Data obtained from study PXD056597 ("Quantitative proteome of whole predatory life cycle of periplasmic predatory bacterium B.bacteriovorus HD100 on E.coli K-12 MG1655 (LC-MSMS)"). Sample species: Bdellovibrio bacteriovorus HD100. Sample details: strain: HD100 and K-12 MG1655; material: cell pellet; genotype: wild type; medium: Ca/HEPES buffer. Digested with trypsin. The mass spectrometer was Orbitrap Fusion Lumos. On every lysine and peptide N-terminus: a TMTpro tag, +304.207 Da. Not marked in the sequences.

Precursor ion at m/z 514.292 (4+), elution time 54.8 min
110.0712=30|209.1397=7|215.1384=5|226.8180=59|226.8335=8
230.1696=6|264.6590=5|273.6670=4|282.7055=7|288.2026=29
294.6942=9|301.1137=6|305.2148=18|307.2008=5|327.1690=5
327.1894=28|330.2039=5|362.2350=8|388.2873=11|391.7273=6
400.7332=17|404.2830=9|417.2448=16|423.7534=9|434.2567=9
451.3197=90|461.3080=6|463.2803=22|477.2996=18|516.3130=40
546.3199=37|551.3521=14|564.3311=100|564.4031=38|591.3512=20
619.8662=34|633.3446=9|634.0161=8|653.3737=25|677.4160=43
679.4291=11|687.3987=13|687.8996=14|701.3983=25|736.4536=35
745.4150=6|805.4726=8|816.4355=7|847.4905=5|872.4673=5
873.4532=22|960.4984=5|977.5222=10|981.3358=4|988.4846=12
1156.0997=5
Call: ESKLDGYHVEIR, very high
Modified residues: only the fixed ones
Elemental formula: C79[13C]14H150N20[15N]4O27
Calculated mass: 2053.1453 Da
Explained intensity: 33%
Protein: histidine kinase (Bd3126, Q6MIM8)
Position in protein: 733-744
Species: Bdellovibrio bacteriovorus
Observed mass: 2053.139 Da
Order not shown by the fragments: S2-K3, I11-R12
Peak assignments:
| m/z | ion |
|---|---|
| 516.3130 | y4 |
| 619.8662 | b6++ |
| 110.0712 | Imm-H |
| 288.2026 | y2 |
| 327.1894 | y5++ |
| 653.3737 | y5 |
| 701.3983 | b7++ |
| 873.4532 | y7 |
| 591.3512 | b5++ |
| 477.2996 | b3++ |
| 305.2148 | intact tag |
| 417.2448 | y3 |
| 988.4846 | y8 |
| 434.2567 | b1 |
| 816.4355 | y6 |
Looks chimeric with: GTTLQGDLK (3+, m/z 514.31): y1 451.3197, b2 463.2803, b3 564.3311, y2 564.4031, b4 677.4160, y3 679.4291, y4 736.4536, b5 805.4726, b7 977.5222